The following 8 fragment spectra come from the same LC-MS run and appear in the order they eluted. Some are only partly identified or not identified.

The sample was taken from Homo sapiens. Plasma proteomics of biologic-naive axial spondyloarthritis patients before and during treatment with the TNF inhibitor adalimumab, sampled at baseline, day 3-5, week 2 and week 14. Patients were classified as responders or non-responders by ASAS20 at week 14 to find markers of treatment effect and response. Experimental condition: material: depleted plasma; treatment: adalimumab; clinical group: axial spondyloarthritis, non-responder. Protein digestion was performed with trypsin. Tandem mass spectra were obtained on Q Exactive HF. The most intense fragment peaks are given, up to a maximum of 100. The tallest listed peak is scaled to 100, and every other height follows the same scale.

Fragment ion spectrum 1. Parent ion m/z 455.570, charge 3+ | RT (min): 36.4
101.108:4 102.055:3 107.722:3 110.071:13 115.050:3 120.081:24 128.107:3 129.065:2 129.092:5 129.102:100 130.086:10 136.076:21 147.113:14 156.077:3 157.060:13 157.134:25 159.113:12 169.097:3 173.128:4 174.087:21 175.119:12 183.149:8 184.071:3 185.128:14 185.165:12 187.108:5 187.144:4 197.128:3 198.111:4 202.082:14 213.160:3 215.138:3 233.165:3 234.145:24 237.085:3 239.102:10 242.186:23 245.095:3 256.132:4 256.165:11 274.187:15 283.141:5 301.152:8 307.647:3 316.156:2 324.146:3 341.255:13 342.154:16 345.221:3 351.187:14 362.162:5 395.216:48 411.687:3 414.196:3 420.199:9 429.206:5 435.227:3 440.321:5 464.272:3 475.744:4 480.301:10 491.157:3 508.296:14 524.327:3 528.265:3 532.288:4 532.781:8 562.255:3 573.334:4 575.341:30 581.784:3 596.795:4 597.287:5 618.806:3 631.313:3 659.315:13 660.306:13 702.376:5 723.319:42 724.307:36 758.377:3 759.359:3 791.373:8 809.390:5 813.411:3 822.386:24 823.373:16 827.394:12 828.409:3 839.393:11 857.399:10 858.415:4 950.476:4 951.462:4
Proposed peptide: NSVIKVPM(ox)MNSK via the M+1 peak, medium; NSVIKVPMM(ox)N(deam)SK, very low; NSVIKVPM(ox)MN(deam)SK, very low
Fragment ions (best match):
| m/z | ion |
|---|---|
| 101.108 | imm K |
| 129.102 | y1-H2O |
| 130.086 | y1-NH3 |
| 147.113 | y1 |
| 174.087 | a2 |
| 184.071 | b2-H2O |
| 202.082 | b2 |
| 234.145 | y2 |
| 283.141 | b3-H2O |
| 301.152 | b3 |
| 362.162 | y6 2+ |
| 475.744 | y8 2+ |
| 524.327 | b5-H2O |
| 532.288 | y9 2+ |
| 659.315 | y6-CH4SO |
| 723.319 | y6 |
| 822.386 | y7 |
| 950.476 | y8 |

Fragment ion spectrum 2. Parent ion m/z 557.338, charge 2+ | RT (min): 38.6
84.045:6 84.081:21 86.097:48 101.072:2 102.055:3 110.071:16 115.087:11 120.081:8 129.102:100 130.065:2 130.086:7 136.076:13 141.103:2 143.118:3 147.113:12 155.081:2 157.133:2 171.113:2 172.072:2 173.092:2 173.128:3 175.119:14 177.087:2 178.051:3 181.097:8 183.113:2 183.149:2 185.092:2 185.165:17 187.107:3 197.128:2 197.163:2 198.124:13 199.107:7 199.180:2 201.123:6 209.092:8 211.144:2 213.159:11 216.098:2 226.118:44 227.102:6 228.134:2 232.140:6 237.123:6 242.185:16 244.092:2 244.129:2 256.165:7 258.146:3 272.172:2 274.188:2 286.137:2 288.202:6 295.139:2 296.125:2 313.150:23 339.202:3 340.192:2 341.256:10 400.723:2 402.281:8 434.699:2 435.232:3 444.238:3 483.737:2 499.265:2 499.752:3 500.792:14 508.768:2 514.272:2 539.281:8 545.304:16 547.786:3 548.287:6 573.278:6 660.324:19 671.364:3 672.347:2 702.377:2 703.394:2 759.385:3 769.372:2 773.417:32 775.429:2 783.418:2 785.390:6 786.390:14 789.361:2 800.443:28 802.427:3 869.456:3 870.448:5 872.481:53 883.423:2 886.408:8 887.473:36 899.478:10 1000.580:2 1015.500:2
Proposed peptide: IKVLN(deam)QELR, fairly high
Source protein: Apolipoprotein D (APOD, P05090)
Fragment ions:
| m/z | ion |
|---|---|
| 84.045 | imm E-H2O |
| 84.081 | imm K-NH3 |
| 86.097 | imm L/I |
| 101.072 | imm Q |
| 102.055 | imm E |
| 175.119 | y1 |
| 242.185 | b2 |
| 288.202 | y2 |
| 341.256 | b3 |
| 500.792 | y8 2+ |
| 545.304 | y4 |
| 660.324 | y5 |
| 773.417 | y6 |
| 872.481 | y7 |
| 1000.580 | y8 |

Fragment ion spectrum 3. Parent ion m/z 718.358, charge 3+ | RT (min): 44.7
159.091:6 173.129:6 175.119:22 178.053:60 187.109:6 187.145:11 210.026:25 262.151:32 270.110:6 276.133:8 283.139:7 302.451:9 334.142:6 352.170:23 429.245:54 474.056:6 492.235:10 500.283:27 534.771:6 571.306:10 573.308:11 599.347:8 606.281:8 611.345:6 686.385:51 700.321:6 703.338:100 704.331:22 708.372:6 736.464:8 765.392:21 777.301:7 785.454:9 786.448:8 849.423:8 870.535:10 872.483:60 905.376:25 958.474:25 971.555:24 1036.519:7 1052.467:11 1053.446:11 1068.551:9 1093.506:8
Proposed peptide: ATGRN(deam)M(ox)EQFQVSVSVAPNAK via the M+2 peak, medium; ATGRNM(ox)EQ(deam)FQVSVSVAPNAK via the M+2 peak, very low
Source protein: Inter-alpha-trypsin inhibitor heavy chain H4 (ITIH4, Q14624)
Fragment ions (best match):
| m/z | ion |
|---|---|
| 283.139 | APN internal |
| 429.245 | y4 |
| 500.283 | y5 |
| 599.347 | y6 |
| 686.385 | y7 |
| 785.454 | y8 |
| 872.483 | y9 |
| 905.376 | b8 |
| 971.555 | y10 |

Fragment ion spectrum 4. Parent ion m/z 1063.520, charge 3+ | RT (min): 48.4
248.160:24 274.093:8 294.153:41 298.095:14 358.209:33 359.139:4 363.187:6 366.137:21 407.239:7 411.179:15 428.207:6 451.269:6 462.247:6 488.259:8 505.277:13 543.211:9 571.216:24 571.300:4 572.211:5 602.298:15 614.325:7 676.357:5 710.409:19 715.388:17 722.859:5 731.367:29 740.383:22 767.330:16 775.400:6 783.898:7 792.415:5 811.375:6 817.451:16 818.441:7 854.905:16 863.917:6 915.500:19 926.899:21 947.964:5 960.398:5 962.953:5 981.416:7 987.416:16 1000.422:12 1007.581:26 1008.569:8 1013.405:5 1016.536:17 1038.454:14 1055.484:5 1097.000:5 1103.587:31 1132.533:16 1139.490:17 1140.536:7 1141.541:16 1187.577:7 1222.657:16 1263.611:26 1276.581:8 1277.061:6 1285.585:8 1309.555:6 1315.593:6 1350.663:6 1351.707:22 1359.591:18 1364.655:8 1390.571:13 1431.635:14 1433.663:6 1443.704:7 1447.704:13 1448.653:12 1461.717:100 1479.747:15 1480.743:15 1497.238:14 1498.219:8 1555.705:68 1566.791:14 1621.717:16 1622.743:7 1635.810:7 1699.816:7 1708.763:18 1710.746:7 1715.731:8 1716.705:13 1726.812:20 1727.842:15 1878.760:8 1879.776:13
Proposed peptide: GHVLFRPTVSQQ(deam)QSC(cam)PTC(cam)STSLLNGHFK via the M+1 peak, fairly high
Source protein: Inter-alpha-trypsin inhibitor heavy chain H1 (ITIH1, P19827)
Fragment ions:
| m/z | ion |
|---|---|
| 294.153 | b3 |
| 359.139 | C(cam)PT internal |
| 407.239 | b4 |
| 488.259 | y4 |
| 602.298 | y5 |
| 676.357 | b12 2+ |
| 710.409 | b6 |
| 715.388 | y6 |
| 722.859 | y13-NH3 2+ |
| 731.367 | y13 2+ |
| 740.383 | b13 2+ |
| 775.400 | b14-NH3 2+ |
| 783.898 | b14 2+ |
| 811.375 | y14 2+ |
| 854.905 | y15 2+ |
| 863.917 | b15 2+ |
| 915.500 | y8 |
| 962.953 | b17 2+ |
| 1007.581 | b9 |
| 1016.536 | y9 |
| 1038.454 | y18-H2O 2+ |
| 1103.587 | y10 |
| 1140.536 | y20 2+ |
| 1222.657 | b11 |
| 1263.611 | y11 |
| 1350.663 | b24 2+ |
| 1351.707 | b12 |
| 1364.655 | y12 |
| 1443.704 | y13-H2O |
| 1447.704 | b26 2+ |
| 1461.717 | y13 |
| 1479.747 | b13 |
| 1480.743 | b13 13C |
| 1497.238 | y26 2+ |
| 1566.791 | b14 |
| 1621.717 | y14 |
| 1708.763 | y15 |
| 1726.812 | b15 |

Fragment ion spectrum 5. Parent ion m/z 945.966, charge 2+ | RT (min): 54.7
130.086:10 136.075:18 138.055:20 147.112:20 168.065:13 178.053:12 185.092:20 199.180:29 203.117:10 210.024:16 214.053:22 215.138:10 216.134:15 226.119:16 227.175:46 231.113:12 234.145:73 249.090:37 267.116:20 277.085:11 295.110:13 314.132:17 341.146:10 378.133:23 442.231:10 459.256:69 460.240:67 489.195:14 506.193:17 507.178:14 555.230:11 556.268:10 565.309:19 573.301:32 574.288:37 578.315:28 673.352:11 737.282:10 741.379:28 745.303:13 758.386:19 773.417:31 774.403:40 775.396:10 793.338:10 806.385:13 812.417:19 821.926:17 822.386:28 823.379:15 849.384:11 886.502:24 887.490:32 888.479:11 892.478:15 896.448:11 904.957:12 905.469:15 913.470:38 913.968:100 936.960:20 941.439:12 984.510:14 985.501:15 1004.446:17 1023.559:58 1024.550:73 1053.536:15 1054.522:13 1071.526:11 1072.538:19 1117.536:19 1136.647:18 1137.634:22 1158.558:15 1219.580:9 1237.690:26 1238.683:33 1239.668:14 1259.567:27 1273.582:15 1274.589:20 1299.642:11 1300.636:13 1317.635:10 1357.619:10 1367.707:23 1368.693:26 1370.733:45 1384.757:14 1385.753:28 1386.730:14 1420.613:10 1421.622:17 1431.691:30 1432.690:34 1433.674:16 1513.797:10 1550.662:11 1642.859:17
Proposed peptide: TM(ox)EQFTIHLTVNPQ(deam)SK, fairly high; TM(ox)EQFTIHLTVN(deam)PQSK, very low
Source protein: Inter-alpha-trypsin inhibitor heavy chain H1 (ITIH1, P19827)
Fragment ions (best match):
| m/z | ion |
|---|---|
| 130.086 | y1-NH3 |
| 147.112 | y1 |
| 185.092 | b2-CH4SO |
| 216.134 | y2-H2O |
| 234.145 | y2 |
| 249.090 | b2 |
| 314.132 | b3-CH4SO |
| 341.146 | NPQ(deam) internal |
| 378.133 | b3 |
| 442.231 | y4-H2O |
| 460.240 | y4 |
| 506.193 | b4 |
| 556.268 | y5-H2O |
| 574.288 | y5 |
| 673.352 | y6 |
| 737.282 | b6-NH3 |
| 774.403 | y7 |
| 821.926 | y14 2+ |
| 849.384 | b7-H2O |
| 887.490 | y8 |
| 913.968 | precursor-CH4SO 2+ |
| 936.960 | precursor-H2O 2+ |
| 1004.446 | b8 |
| 1024.550 | y9 |
| 1053.536 | b9-CH4SO |
| 1117.536 | b9 |
| 1137.634 | y10 |
| 1238.683 | y11 |
| 1299.642 | b11-H2O |
| 1300.636 | b11-NH3 |
| 1317.635 | b11 |
| 1367.707 | y12-H2O |
| 1368.693 | y12-NH3 |
| 1385.753 | y12 |
| 1431.691 | b12 |
| 1432.690 | b12 13C |
| 1513.797 | y13 |
| 1642.859 | y14 |

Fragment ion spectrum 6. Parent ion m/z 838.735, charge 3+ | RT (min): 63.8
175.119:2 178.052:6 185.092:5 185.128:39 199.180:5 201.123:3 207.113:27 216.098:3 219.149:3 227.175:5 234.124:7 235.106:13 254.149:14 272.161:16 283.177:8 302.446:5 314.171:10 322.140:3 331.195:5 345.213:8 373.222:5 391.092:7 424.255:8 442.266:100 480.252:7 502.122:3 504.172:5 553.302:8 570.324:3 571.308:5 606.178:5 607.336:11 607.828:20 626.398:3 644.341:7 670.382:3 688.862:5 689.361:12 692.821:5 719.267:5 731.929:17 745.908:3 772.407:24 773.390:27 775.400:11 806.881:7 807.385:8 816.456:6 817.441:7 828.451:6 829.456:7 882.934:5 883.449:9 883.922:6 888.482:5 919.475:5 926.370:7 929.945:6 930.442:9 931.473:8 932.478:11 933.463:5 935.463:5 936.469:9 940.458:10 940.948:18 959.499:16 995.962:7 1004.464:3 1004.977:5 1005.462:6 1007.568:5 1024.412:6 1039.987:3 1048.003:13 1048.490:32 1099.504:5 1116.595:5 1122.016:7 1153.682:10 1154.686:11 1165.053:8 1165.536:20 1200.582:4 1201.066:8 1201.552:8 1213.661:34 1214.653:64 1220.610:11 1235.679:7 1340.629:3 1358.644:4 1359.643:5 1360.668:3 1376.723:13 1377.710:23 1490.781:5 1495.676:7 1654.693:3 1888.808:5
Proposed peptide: IASFSQN(deam)C(cam)DIYPGKDFVQ(deam)PPTK, low; IASFSQ(deam)NC(cam)DIYPGKDFVQ(deam)PPTK, low
Source protein: Kininogen-1 (KNG1, P01042)
Fragment ions (best match):
| m/z | ion |
|---|---|
| 185.128 | b2 |
| 207.113 | SF-CO internal |
| 216.098 | SQ internal |
| 235.106 | SF internal |
| 254.149 | b3-H2O |
| 272.161 | b3 |
| 283.177 | PGK internal |
| 322.140 | SFS internal |
| 345.213 | y3 |
| 391.092 | N(deam)C(cam)D internal |
| 424.255 | y4-H2O |
| 442.266 | y4 |
| 553.302 | y5-H2O |
| 571.308 | y5 |
| 607.828 | y11 2+ |
| 644.341 | PGKDFV internal |
| 670.382 | y6 |
| 689.361 | y12 2+ |
| 745.908 | y13 2+ |
| 817.441 | y7 |
| 932.478 | y8 |
| 940.948 | y16 2+ |
| 995.962 | y17-H2O 2+ |
| 1004.977 | y17 2+ |
| 1024.412 | b9 |
| 1039.987 | y18-NH3 2+ |
| 1048.490 | y18 2+ |
| 1122.016 | y19 2+ |
| 1165.536 | y20 2+ |
| 1201.066 | y21 2+ |
| 1214.653 | y11 |
| 1360.668 | y12-NH3 |
| 1377.710 | y12 |
| 1490.781 | y13 |

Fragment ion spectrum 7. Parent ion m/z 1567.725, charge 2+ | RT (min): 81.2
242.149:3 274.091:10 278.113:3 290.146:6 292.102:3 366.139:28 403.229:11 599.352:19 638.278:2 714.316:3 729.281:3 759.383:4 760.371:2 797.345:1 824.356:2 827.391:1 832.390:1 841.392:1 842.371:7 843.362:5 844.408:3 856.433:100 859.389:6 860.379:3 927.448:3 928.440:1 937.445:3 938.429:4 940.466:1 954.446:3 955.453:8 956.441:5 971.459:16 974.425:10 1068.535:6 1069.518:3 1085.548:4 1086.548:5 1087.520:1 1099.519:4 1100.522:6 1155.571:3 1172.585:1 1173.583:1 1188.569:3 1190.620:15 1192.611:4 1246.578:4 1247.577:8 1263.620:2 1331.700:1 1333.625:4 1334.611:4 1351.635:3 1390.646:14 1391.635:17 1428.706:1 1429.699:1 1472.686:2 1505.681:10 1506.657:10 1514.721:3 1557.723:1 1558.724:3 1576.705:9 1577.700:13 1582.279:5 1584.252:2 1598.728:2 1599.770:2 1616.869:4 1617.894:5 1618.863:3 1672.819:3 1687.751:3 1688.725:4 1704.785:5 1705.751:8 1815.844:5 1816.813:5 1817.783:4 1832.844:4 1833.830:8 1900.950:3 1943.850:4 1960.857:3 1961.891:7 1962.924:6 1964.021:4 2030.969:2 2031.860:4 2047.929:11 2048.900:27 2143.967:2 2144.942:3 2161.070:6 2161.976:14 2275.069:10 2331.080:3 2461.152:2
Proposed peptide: LQETSN(deam)WLLSQQQ(deam)ADGSFQDPC(cam)PVLDR, low; LQETSN(deam)WLLSQQQADGSFQ(deam)DPC(cam)PVLDR, very low; LQ(deam)ETSNWLLSQQQ(deam)ADGSFQDPC(cam)PVLDR, very low; LQ(deam)ETSNWLLSQQQADGSFQ(deam)DPC(cam)PVLDR, very low
Source protein: Complement C4-A (C4A, P0C0L4)
Fragment ions (best match):
| m/z | ion |
|---|---|
| 242.149 | b2 |
| 290.146 | y2 |
| 403.229 | y3 |
| 599.352 | y5 |
| 759.383 | y6 |
| 832.390 | a7 |
| 842.371 | b7-H2O |
| 843.362 | b7-NH3 |
| 856.433 | y7 |
| 860.379 | b7 |
| 954.446 | y8-NH3 |
| 955.453 | b8-H2O |
| 956.441 | b8-NH3 |
| 971.459 | y8 |
| 1068.535 | b9-H2O |
| 1069.518 | b9-NH3 |
| 1086.548 | b9 |
| 1099.519 | y9 |
| 1100.522 | y9 13C |
| 1155.571 | b10-H2O |
| 1173.583 | b10 |
| 1246.578 | y10 |
| 1333.625 | y11 |
| 1390.646 | y12 |
| 1429.699 | b12 |
| 1505.681 | y13 |
| 1558.724 | b13 |
| 1576.705 | y14 |
| 1577.700 | y14 13C |
| 1687.751 | y15-H2O |
| 1688.725 | y15-NH3 |
| 1705.751 | y15 |
| 1833.830 | y16 |
| 1943.850 | y17-H2O |
| 1961.891 | y17 |
| 2031.860 | y18-NH3 |
| 2048.900 | y18 |
| 2143.967 | y19-H2O |
| 2144.942 | y19-NH3 |
| 2161.976 | y19 |
| 2275.069 | y20 |
| 2461.152 | y21 |

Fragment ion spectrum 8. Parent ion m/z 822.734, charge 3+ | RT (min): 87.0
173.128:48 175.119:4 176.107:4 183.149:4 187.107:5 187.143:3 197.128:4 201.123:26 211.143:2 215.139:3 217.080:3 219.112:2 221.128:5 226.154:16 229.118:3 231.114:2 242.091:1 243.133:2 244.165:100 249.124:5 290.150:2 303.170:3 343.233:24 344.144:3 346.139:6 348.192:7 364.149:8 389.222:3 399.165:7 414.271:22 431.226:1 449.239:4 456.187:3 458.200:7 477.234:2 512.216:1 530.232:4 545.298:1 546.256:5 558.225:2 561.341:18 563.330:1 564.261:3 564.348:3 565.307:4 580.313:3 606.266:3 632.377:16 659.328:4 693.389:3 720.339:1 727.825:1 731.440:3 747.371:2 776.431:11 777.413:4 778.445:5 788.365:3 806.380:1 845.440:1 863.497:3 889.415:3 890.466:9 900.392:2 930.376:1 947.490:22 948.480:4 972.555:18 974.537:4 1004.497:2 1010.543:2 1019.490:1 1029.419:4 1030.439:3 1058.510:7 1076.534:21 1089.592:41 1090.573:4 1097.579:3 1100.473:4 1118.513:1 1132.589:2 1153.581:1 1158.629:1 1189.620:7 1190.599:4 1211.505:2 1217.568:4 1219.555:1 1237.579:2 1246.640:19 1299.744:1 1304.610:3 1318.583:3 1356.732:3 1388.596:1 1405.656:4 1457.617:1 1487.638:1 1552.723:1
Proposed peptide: SLFTDLEAENDVLHC(triox)VAFAVPK, fairly high
Source protein: Alpha-2-macroglobulin (A2M, P01023)
Fragment ions:
| m/z | ion |
|---|---|
| 173.128 | a2 |
| 197.128 | VP internal |
| 201.123 | b2 |
| 215.139 | LE-CO internal |
| 217.080 | TD internal |
| 219.112 | AF internal |
| 221.128 | FT-CO internal |
| 226.154 | y2-H2O |
| 229.118 | DL internal |
| 231.114 | FT-H2O internal |
| 243.133 | LE internal |
| 244.165 | y2 |
| 249.124 | FT internal |
| 290.150 | AFA internal |
| 343.233 | y3 |
| 346.139 | FTD-H2O internal |
| 348.192 | b3 |
| 364.149 | FTD internal |
| 414.271 | y4 |
| 431.226 | b4-H2O |
| 449.239 | b4 |
| 477.234 | LFTD internal |
| 546.256 | b5-H2O |
| 561.341 | y5 |
| 564.261 | b5 |
| 632.377 | y6 |
| 659.328 | b6-H2O |
| 731.440 | y7 |
| 806.380 | b7 |
| 1019.490 | y9 |
| 1132.589 | y10 |